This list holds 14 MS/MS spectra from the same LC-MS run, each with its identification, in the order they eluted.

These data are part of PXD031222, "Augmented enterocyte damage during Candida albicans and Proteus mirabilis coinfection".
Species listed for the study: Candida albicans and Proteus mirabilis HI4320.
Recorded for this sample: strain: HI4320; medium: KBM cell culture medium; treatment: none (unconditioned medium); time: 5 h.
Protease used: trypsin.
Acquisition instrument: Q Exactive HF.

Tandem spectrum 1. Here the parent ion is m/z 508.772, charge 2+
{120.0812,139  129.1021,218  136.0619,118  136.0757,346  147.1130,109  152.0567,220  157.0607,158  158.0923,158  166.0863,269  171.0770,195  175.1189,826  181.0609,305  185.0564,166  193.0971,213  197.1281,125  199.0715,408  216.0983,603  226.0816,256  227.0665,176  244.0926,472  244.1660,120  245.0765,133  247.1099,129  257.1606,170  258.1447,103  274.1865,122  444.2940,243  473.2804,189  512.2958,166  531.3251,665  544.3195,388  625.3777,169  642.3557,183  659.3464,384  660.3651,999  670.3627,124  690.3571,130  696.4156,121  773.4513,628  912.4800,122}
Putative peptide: NEIESGIVR [very strong, 99%]
Elemental formula: C42H73N13O16
Monoisotopic mass: 1015.5298 Da
Source protein: Multidrug efflux protein (acrA, B4EU70)
Observed mass: 1015.529 Da
Order not shown by the fragments: N1-E2, G6-I7
Annotation:
{120.0812,139[unknown]  129.1021,218[unknown]  136.0619,118[unknown]  136.0757,346[unknown]  147.1130,109[unknown]  152.0567,220[unknown]  157.0607,158[unknown]  158.0923,158[y1-NH3]  166.0863,269[unknown]  171.0770,195[unknown]  175.1189,826[y1]  181.0609,305[unknown]  185.0564,166[unknown]  193.0971,213[unknown]  197.1281,125[unknown]  199.0715,408[unknown]  216.0983,603[a2]  226.0816,256[b2-H2O]  227.0665,176[b2-NH3]  244.0926,472[b2]  244.1660,120[unknown]  245.0765,133[unknown]  247.1099,129[unknown]  257.1606,170[y2-NH3]  258.1447,103[internal-SGI]  274.1865,122[y2]  444.2940,243[y4]  473.2804,189[unknown]  512.2958,166[unknown]  531.3251,665[y5]  544.3195,388[unknown]  625.3777,169[unknown]  642.3557,183[y6-H2O]  659.3464,384[unknown]  660.3651,999[y6]  670.3627,124[unknown]  690.3571,130[unknown]  696.4156,121[unknown]  773.4513,628[y7]  912.4800,122[unknown]}

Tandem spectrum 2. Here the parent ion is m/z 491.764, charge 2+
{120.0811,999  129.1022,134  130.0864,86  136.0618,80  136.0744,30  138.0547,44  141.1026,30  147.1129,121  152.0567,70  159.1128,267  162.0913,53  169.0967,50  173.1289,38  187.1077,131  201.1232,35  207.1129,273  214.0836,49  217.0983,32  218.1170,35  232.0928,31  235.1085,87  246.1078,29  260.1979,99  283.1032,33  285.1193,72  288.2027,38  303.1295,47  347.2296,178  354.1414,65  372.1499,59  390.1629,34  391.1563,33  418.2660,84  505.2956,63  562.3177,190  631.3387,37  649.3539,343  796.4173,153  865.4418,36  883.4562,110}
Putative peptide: VSFSGSASLK [very strong, 99%]
Elemental formula: C43H71N11O15
Monoisotopic mass: 981.5131 Da
Source protein: Lipoprotein (PMI1098, B4ETN0)
Observed mass: 981.513 Da
Order not shown by the fragments: none
Annotation:
{120.0811,999[F immonium]  129.1022,134[y1-H2O]  130.0864,86[y1-NH3]  136.0618,80[unknown]  136.0744,30[unknown]  138.0547,44[unknown]  141.1026,30[unknown]  147.1129,121[y1]  152.0567,70[unknown]  159.1128,267[a2]  162.0913,53[unknown]  169.0967,50[b2-H2O]  173.1289,38[internal-SL-CO]  187.1077,131[b2]  201.1232,35[internal-SL]  207.1129,273[internal-SF-CO]  214.0836,49[internal-SGS-H2O]  217.0983,32[internal-SF-H2O]  218.1170,35[unknown]  232.0928,31[internal-SGS]  235.1085,87[internal-SF]  246.1078,29[internal-SAS]  260.1979,99[y2]  283.1032,33[unknown]  285.1193,72[unknown]  288.2027,38[unknown]  303.1295,47[internal-SGSA]  347.2296,178[y3]  354.1414,65[unknown]  372.1499,59[unknown]  390.1629,34[unknown]  391.1563,33[unknown]  418.2660,84[y4]  505.2956,63[y5]  562.3177,190[y6]  631.3387,37[y7-H2O]  649.3539,343[y7]  796.4173,153[y8]  865.4418,36[y9-H2O]  883.4562,110[y9]}

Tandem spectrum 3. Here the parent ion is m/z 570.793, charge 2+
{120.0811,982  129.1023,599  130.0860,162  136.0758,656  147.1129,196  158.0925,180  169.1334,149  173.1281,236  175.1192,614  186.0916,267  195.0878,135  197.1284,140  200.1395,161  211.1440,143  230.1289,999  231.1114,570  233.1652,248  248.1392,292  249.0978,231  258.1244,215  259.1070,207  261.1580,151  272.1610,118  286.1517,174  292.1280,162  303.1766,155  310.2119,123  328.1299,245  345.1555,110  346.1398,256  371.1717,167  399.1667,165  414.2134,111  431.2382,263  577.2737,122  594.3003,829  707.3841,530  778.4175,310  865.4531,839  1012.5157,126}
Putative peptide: QFSALYQQR [very strong, 99%]
Elemental formula: C51H77N15O15
Monoisotopic mass: 1139.5724 Da
Source protein: Subunit of cysteine desulfurase activator complex (sufD, B4EX48)
Observed mass: 1139.571 Da
Order not shown by the fragments: none
Annotation:
{120.0811,982[F immonium]  129.1023,599[unknown]  130.0860,162[unknown]  136.0758,656[Y immonium]  147.1129,196[unknown]  158.0925,180[y1-NH3]  169.1334,149[unknown]  173.1281,236[unknown]  175.1192,614[y1]  186.0916,267[unknown]  195.0878,135[unknown]  197.1284,140[unknown]  200.1395,161[unknown]  211.1440,143[unknown]  230.1289,999[unknown]  231.1114,570[unknown]  233.1652,248[unknown]  248.1392,292[a2]  249.0978,231[unknown]  258.1244,215[b2-H2O]  259.1070,207[b2-NH3]  261.1580,151[unknown]  272.1610,118[internal-SAL]  286.1517,174[y2-NH3]  292.1280,162[internal-YQ]  303.1766,155[y2]  310.2119,123[unknown]  328.1299,245[unknown]  345.1555,110[b3-H2O]  346.1398,256[b3-NH3]  371.1717,167[unknown]  399.1667,165[unknown]  414.2134,111[y3-NH3]  431.2382,263[y3]  577.2737,122[y4-NH3]  594.3003,829[y4]  707.3841,530[y5]  778.4175,310[y6]  865.4531,839[y7]  1012.5157,126[y8]}

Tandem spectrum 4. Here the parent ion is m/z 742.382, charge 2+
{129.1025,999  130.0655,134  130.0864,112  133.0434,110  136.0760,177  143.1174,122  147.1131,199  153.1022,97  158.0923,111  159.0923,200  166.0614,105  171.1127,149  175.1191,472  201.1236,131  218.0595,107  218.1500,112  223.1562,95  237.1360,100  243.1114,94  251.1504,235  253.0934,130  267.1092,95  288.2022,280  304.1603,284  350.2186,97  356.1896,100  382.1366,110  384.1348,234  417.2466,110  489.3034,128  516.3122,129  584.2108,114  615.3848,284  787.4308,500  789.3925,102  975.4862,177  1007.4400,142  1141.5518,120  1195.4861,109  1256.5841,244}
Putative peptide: MDHEALANIGLTAK [strong, 90%]
Elemental formula: C63H106N18O21S
Monoisotopic mass: 1482.7501 Da
Source protein: Ribosomal RNA large subunit methyltransferase K/L (rlmL, B4EVC6)
Observed mass: 1482.749 Da
Order not shown by the fragments: M1-H3, E4-A5, L6-I9, G10-T12
Annotation:
{129.1025,999[y1-H2O]  130.0655,134[unknown]  130.0864,112[y1-NH3]  133.0434,110[unknown]  136.0760,177[unknown]  143.1174,122[unknown]  147.1131,199[y1]  153.1022,97[unknown]  158.0923,111[unknown]  159.0923,200[unknown]  166.0614,105[unknown]  171.1127,149[unknown]  175.1191,472[unknown]  201.1236,131[y2-NH3]  218.0595,107[unknown]  218.1500,112[y2]  223.1562,95[unknown]  237.1360,100[unknown]  243.1114,94[unknown]  251.1504,235[unknown]  253.0934,130[unknown]  267.1092,95[unknown]  288.2022,280[unknown]  304.1603,284[unknown]  350.2186,97[unknown]  356.1896,100[unknown]  382.1366,110[unknown]  384.1348,234[b3]  417.2466,110[unknown]  489.3034,128[y5]  516.3122,129[unknown]  584.2108,114[b5]  615.3848,284[unknown]  787.4308,500[unknown]  789.3925,102[unknown]  975.4862,177[unknown]  1007.4400,142[unknown]  1141.5518,120[unknown]  1195.4861,109[unknown]  1256.5841,244[unknown]}

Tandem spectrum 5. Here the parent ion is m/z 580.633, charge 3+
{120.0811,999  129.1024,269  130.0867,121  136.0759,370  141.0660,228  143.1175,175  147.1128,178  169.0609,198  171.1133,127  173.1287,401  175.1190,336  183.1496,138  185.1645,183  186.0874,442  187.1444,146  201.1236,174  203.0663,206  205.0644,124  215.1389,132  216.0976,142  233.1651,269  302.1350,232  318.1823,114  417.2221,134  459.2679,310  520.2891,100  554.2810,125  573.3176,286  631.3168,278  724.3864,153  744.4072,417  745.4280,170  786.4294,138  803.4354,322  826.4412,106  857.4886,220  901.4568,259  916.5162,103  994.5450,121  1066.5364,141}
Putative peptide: ANVSQVM[+15.9949]HIIGDVANR [strong, 90%]
Elemental formula: C72H122N24O24S
Monoisotopic mass: 1738.8785 Da
Source protein: Ribose-phosphate pyrophosphokinase (prsA, B4EVR3)
Observed mass: 1738.877 Da
Order not shown by the fragments: A1-N2, V3-M7, G11-D12, V13-N15
Annotation:
{120.0811,999[unknown]  129.1024,269[unknown]  130.0867,121[unknown]  136.0759,370[unknown]  141.0660,228[unknown]  143.1175,175[unknown]  147.1128,178[unknown]  169.0609,198[b2-NH3]  171.1133,127[unknown]  173.1287,401[unknown]  175.1190,336[y1]  183.1496,138[unknown]  185.1645,183[unknown]  186.0874,442[b2]  187.1444,146[unknown]  201.1236,174[unknown]  203.0663,206[unknown]  205.0644,124[unknown]  215.1389,132[unknown]  216.0976,142[unknown]  233.1651,269[unknown]  302.1350,232[unknown]  318.1823,114[unknown]  417.2221,134[unknown]  459.2679,310[y4]  520.2891,100[unknown]  554.2810,125[unknown]  573.3176,286[unknown]  631.3168,278[y6]  724.3864,153[unknown]  744.4072,417[y7]  745.4280,170[unknown]  786.4294,138[unknown]  803.4354,322[unknown]  826.4412,106[unknown]  857.4886,220[y8]  901.4568,259[unknown]  916.5162,103[unknown]  994.5450,121[y9]  1066.5364,141[unknown]}

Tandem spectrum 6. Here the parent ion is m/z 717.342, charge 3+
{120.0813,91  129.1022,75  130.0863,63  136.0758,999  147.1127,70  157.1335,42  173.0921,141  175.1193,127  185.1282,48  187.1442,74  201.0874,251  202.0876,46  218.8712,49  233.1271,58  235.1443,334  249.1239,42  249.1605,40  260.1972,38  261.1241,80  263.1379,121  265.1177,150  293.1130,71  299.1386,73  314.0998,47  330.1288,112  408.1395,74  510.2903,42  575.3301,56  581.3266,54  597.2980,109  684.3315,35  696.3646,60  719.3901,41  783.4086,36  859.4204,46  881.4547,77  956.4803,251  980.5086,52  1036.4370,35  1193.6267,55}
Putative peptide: VYYEDTDAGGVVYHASYLK [strong, 90%]
Elemental formula: C99H140N22O32
Monoisotopic mass: 2149.0004 Da
Source protein: Acyl-CoA thioester hydrolase YbgC (PMI0580, B4ESS0)
Observed mass: 2149.004 Da
Order not shown by the fragments: V1-Y2, Y3-A8, G9-V11, Y13-H14, S16-Y17
Annotation:
{120.0813,91[unknown]  129.1022,75[y1-H2O]  130.0863,63[y1-NH3]  136.0758,999[Y immonium]  147.1127,70[y1]  157.1335,42[unknown]  173.0921,141[unknown]  175.1193,127[unknown]  185.1282,48[unknown]  187.1442,74[unknown]  201.0874,251[unknown]  202.0876,46[unknown]  218.8712,49[unknown]  233.1271,58[unknown]  235.1443,334[a2]  249.1239,42[unknown]  249.1605,40[unknown]  260.1972,38[y2]  261.1241,80[unknown]  263.1379,121[b2]  265.1177,150[internal-YE-CO]  293.1130,71[internal-YE]  299.1386,73[unknown]  314.0998,47[unknown]  330.1288,112[unknown]  408.1395,74[internal-YED]  510.2903,42[y4]  575.3301,56[unknown]  581.3266,54[y5]  597.2980,109[unknown]  684.3315,35[unknown]  696.3646,60[unknown]  719.3901,41[unknown]  783.4086,36[unknown]  859.4204,46[unknown]  881.4547,77[y7]  956.4803,251[unknown]  980.5086,52[y8]  1036.4370,35[unknown]  1193.6267,55[y11]}
Likely also present: AEEFPYVGTTYR/2 at m/z 716.84, with y1 (175.12), b2 (201.09), b3 (330.13), y5 (597.30), y6 (696.36), y8 (956.48)

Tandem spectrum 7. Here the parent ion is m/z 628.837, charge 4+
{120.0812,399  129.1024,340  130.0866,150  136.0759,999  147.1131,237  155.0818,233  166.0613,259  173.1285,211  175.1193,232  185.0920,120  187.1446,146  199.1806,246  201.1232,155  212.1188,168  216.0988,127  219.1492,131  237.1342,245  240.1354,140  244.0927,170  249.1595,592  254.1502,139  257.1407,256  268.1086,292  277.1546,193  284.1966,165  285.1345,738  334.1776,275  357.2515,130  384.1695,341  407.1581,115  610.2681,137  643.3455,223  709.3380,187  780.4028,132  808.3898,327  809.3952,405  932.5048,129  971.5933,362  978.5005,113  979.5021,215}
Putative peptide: VHM[+15.9949]PEVVSPGVTVTELAHQQPIK [strong, 90%]
Elemental formula: C111H182N30O34S
Monoisotopic mass: 2511.3155 Da
Source protein: Class B acid phosphatase (aphA, B4ET41)
Observed mass: 2511.319 Da
Order not shown by the fragments: V1-H2, P4-E5, S8-Q20, P21-I22
Annotation:
{120.0812,399[unknown]  129.1024,340[y1-H2O]  130.0866,150[y1-NH3]  136.0759,999[unknown]  147.1131,237[y1]  155.0818,233[unknown]  166.0613,259[unknown]  173.1285,211[unknown]  175.1193,232[unknown]  185.0920,120[unknown]  187.1446,146[unknown]  199.1806,246[unknown]  201.1232,155[unknown]  212.1188,168[unknown]  216.0988,127[unknown]  219.1492,131[unknown]  237.1342,245[b2]  240.1354,140[unknown]  244.0927,170[unknown]  249.1595,592[unknown]  254.1502,139[unknown]  257.1407,256[unknown]  268.1086,292[unknown]  277.1546,193[unknown]  284.1966,165[unknown]  285.1345,738[unknown]  334.1776,275[unknown]  357.2515,130[y3]  384.1695,341[b3]  407.1581,115[unknown]  610.2681,137[b5]  643.3455,223[unknown]  709.3380,187[b6]  780.4028,132[unknown]  808.3898,327[b7]  809.3952,405[unknown]  932.5048,129[unknown]  971.5933,362[unknown]  978.5005,113[unknown]  979.5021,215[unknown]}

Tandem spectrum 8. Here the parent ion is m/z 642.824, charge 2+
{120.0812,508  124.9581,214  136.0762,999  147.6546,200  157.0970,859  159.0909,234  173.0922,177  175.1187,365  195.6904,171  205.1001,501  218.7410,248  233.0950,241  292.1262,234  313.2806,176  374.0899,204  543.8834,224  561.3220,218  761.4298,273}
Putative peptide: TMYQSLLWSR [strong, 90%]
Elemental formula: C58H89N15O16S
Monoisotopic mass: 1283.6332 Da
Source protein: Ribosomal RNA large subunit methyltransferase K/L (rlmL, B4EVC6)
Observed mass: 1283.633 Da
Order not shown by the fragments: T1-M2, Y3-Q4, S5-L6, L7-S9
Annotation:
{120.0812,508[unknown]  124.9581,214[unknown]  136.0762,999[Y immonium]  147.6546,200[unknown]  157.0970,859[unknown]  159.0909,234[W immonium]  173.0922,177[unknown]  175.1187,365[y1]  195.6904,171[unknown]  205.1001,501[a2]  218.7410,248[unknown]  233.0950,241[b2]  292.1262,234[unknown]  313.2806,176[unknown]  374.0899,204[unknown]  543.8834,224[unknown]  561.3220,218[y4]  761.4298,273[y6]}

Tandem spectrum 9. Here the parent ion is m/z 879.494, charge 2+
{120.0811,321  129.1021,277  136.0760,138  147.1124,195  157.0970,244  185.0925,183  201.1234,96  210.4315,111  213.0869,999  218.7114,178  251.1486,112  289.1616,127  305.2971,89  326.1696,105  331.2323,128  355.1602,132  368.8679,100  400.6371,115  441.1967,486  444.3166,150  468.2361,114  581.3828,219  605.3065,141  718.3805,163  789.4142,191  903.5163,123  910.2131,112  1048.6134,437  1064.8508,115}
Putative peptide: GVIPDIDPEQIHLAIK [strong, 90%]
Elemental formula: C80H132N20O24
Monoisotopic mass: 1756.9723 Da
Source protein: PhoH-like protein (PMI0446, B4EV27)
Observed mass: 1756.973 Da
Order not shown by the fragments: G1-V2, I3-D7, P8-H12, A14-I15
Annotation:
{120.0811,321[unknown]  129.1021,277[a2]  136.0760,138[unknown]  147.1124,195[y1]  157.0970,244[b2]  185.0925,183[unknown]  201.1234,96[unknown]  210.4315,111[unknown]  213.0869,999[unknown]  218.7114,178[unknown]  251.1486,112[unknown]  289.1616,127[unknown]  305.2971,89[unknown]  326.1696,105[internal-IPD]  331.2323,128[y3]  355.1602,132[internal-PEQ]  368.8679,100[unknown]  400.6371,115[unknown]  441.1967,486[internal-PDID]  444.3166,150[y4]  468.2361,114[unknown]  581.3828,219[unknown]  605.3065,141[internal-PEQIH]  718.3805,163[unknown]  789.4142,191[b8-H2O]  903.5163,123[unknown]  910.2131,112[unknown]  1048.6134,437[y9]  1064.8508,115[unknown]}

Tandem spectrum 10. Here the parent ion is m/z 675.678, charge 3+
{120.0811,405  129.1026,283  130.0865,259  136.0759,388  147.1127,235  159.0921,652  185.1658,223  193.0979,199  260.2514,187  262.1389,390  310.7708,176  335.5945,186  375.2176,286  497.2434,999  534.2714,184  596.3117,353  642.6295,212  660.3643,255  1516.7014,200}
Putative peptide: QRPDVHDFAWLADVLDK [strong, 90%]
Elemental formula: C92H137N25O27
Monoisotopic mass: 2024.0116 Da
Source protein: Porphyrin biosynthesis protein (hemY, B4F1X0)
Observed mass: 2024.012 Da
Order not shown by the fragments: Q1-D4, H6-L11, A12-V14
Annotation:
{120.0811,405[F immonium]  129.1026,283[y1-H2O]  130.0865,259[y1-NH3]  136.0759,388[unknown]  147.1127,235[y1]  159.0921,652[W immonium]  185.1658,223[unknown]  193.0979,199[unknown]  260.2514,187[unknown]  262.1389,390[y2]  310.7708,176[unknown]  335.5945,186[unknown]  375.2176,286[y3]  497.2434,999[b4]  534.2714,184[unknown]  596.3117,353[b5]  642.6295,212[unknown]  660.3643,255[y6]  1516.7014,200[unknown]}

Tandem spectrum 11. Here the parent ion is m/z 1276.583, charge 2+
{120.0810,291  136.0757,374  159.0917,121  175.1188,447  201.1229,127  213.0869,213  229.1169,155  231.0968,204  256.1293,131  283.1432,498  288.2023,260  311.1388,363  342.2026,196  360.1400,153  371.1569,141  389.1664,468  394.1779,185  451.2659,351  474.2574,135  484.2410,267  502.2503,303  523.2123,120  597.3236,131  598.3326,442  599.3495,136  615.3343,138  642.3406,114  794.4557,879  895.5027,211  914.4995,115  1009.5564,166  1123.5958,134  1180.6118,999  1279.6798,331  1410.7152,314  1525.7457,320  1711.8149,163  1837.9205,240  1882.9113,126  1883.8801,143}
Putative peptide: FYTEEGNWDMVGNNTPVFYLR [very strong, 99%]
Elemental formula: C117H162N28O35S
Monoisotopic mass: 2551.1478 Da
Observed mass: 2551.151 Da
Order not shown by the fragments: F1-Y2, T3-N7, P16-V17
Annotation:
{120.0810,291[F immonium]  136.0757,374[Y immonium]  159.0917,121[W immonium]  175.1188,447[y1]  201.1229,127[unknown]  213.0869,213[internal-TE-H2O]  229.1169,155[unknown]  231.0968,204[internal-TE]  256.1293,131[unknown]  283.1432,498[a2]  288.2023,260[y2]  311.1388,363[b2]  342.2026,196[unknown]  360.1400,153[internal-TEE]  371.1569,141[unknown]  389.1664,468[unknown]  394.1779,185[b3-H2O]  451.2659,351[y3]  474.2574,135[unknown]  484.2410,267[unknown]  502.2503,303[unknown]  523.2123,120[b4-H2O]  597.3236,131[unknown]  598.3326,442[y4]  599.3495,136[unknown]  615.3343,138[unknown]  642.3406,114[unknown]  794.4557,879[y6]  895.5027,211[y7]  914.4995,115[unknown]  1009.5564,166[unknown]  1123.5958,134[y9]  1180.6118,999[y10]  1279.6798,331[y11]  1410.7152,314[y12]  1525.7457,320[y13]  1711.8149,163[y14]  1837.9205,240[unknown]  1882.9113,126[unknown]  1883.8801,143[unknown]}

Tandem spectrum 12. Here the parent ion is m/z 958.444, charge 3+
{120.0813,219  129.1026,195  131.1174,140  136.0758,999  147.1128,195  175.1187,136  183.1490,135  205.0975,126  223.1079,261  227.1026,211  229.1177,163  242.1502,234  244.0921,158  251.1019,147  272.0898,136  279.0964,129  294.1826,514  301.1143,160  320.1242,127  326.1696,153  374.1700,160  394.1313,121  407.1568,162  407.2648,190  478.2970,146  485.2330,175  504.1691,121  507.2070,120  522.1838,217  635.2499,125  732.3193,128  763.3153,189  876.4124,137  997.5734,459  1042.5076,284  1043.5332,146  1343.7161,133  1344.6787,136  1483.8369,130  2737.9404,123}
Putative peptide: LQQDYDLVMSYSSDSVGNEYTAIFK [strong, 90%]
Elemental formula: C127H189N29O45S
Monoisotopic mass: 2872.3113 Da
Source protein: Conjugal transfer protein (pilX8, B1VJ53)
Observed mass: 2872.310 Da
Order not shown by the fragments: L1-Q2, Q3-D4, Y5-D6, V8-V16, G17-T21
Annotation:
{120.0813,219[F immonium]  129.1026,195[y1-H2O]  131.1174,140[unknown]  136.0758,999[Y immonium]  147.1128,195[y1]  175.1187,136[unknown]  183.1490,135[unknown]  205.0975,126[unknown]  223.1079,261[internal-SY-CO]  227.1026,211[unknown]  229.1177,163[internal-DL]  242.1502,234[b2]  244.0921,158[internal-QD]  251.1019,147[internal-SY]  272.0898,136[unknown]  279.0964,129[internal-DY]  294.1826,514[y2]  301.1143,160[internal-GNE]  320.1242,127[unknown]  326.1696,153[unknown]  374.1700,160[unknown]  394.1313,121[unknown]  407.1568,162[internal-QDY]  407.2648,190[y3]  478.2970,146[y4]  485.2330,175[b4]  504.1691,121[unknown]  507.2070,120[internal-DYDL]  522.1838,217[internal-QDYD]  635.2499,125[unknown]  732.3193,128[unknown]  763.3153,189[b6]  876.4124,137[b7]  997.5734,459[unknown]  1042.5076,284[y9]  1043.5332,146[unknown]  1343.7161,133[unknown]  1344.6787,136[unknown]  1483.8369,130[unknown]  2737.9404,123[unknown]}

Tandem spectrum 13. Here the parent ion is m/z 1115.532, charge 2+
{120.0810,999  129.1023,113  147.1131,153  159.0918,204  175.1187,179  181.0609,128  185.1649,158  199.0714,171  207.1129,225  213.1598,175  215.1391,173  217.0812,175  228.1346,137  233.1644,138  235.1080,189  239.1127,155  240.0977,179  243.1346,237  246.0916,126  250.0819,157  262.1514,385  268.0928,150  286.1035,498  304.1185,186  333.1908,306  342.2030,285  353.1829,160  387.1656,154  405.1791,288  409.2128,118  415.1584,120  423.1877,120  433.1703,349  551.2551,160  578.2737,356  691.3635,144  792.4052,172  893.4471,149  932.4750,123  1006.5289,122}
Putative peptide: ESSFISDSELELTTINMWK [very strong, 99%]
Elemental formula: C98H152N22O35S
Monoisotopic mass: 2229.0511 Da
Source protein: Exported protein (PMI1017, B4ETI9)
Observed mass: 2229.049 Da
Order not shown by the fragments: E1-S2, F4-E11, N16-M17
Annotation:
{120.0810,999[F immonium]  129.1023,113[y1-H2O]  147.1131,153[y1]  159.0918,204[W immonium]  175.1187,179[unknown]  181.0609,128[unknown]  185.1649,158[unknown]  199.0714,171[b2-H2O]  207.1129,225[internal-SF-CO]  213.1598,175[unknown]  215.1391,173[internal-LT]  217.0812,175[b2]  228.1346,137[internal-IN]  233.1644,138[unknown]  235.1080,189[internal-SF]  239.1127,155[unknown]  240.0977,179[unknown]  243.1346,237[internal-EL]  246.0916,126[internal-NM]  250.0819,157[unknown]  262.1514,385[unknown]  268.0928,150[unknown]  286.1035,498[b3-H2O]  304.1185,186[b3]  333.1908,306[y2]  342.2030,285[unknown]  353.1829,160[unknown]  387.1656,154[unknown]  405.1791,288[unknown]  409.2128,118[unknown]  415.1584,120[unknown]  423.1877,120[unknown]  433.1703,349[b4-H2O]  551.2551,160[unknown]  578.2737,356[y4]  691.3635,144[y5]  792.4052,172[y6]  893.4471,149[y7]  932.4750,123[unknown]  1006.5289,122[y8]}

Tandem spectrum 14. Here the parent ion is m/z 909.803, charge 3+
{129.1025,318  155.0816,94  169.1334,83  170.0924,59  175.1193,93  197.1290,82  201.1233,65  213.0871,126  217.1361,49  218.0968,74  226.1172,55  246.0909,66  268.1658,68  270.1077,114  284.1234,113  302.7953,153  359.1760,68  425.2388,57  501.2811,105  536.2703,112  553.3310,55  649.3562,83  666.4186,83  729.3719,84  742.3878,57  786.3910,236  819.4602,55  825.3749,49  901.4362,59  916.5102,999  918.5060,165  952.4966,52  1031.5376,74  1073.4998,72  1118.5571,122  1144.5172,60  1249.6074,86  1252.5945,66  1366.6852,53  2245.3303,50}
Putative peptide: DLKPVIDMGPDALIMSDPGLIMMVR [strong, 90%]
Elemental formula: C119H203N29O35S4
Monoisotopic mass: 2726.3879 Da
Source protein: Protease (PMI1590, B4EYA4)
Observed mass: 2726.387 Da
Order not shown by the fragments: D1-V5, D7-I14, G19-L20, M22-V24
Annotation:
{129.1025,318[unknown]  155.0816,94[internal-GP]  169.1334,83[internal-PV-CO]  170.0924,59[unknown]  175.1193,93[y1]  197.1290,82[internal-PV]  201.1233,65[a2]  213.0871,126[internal-PD]  217.1361,49[unknown]  218.0968,74[unknown]  226.1172,55[unknown]  246.0909,66[unknown]  268.1658,68[b5-H2O++]  270.1077,114[internal-GPD]  284.1234,113[internal-PDA]  302.7953,153[unknown]  359.1760,68[unknown]  425.2388,57[internal-PVID]  501.2811,105[unknown]  536.2703,112[y4]  553.3310,55[b5]  649.3562,83[y5]  666.4186,83[b6]  729.3719,84[unknown]  742.3878,57[unknown]  786.3910,236[unknown]  819.4602,55[y7]  825.3749,49[unknown]  901.4362,59[unknown]  916.5102,999[y8]  918.5060,165[unknown]  952.4966,52[b9-NH3]  1031.5376,74[y9]  1073.4998,72[unknown]  1118.5571,122[y10]  1144.5172,60[unknown]  1249.6074,86[y11]  1252.5945,66[unknown]  1366.6852,53[unknown]  2245.3303,50[unknown]}
Likely also present: NMITGAAQMDGAILVVAATDGPMPQTR/3 at m/z 910.45, with b2 (246.09), b3 (359.18), y4 (501.28), y6 (729.37), y7 (786.39), y10 (1073.50)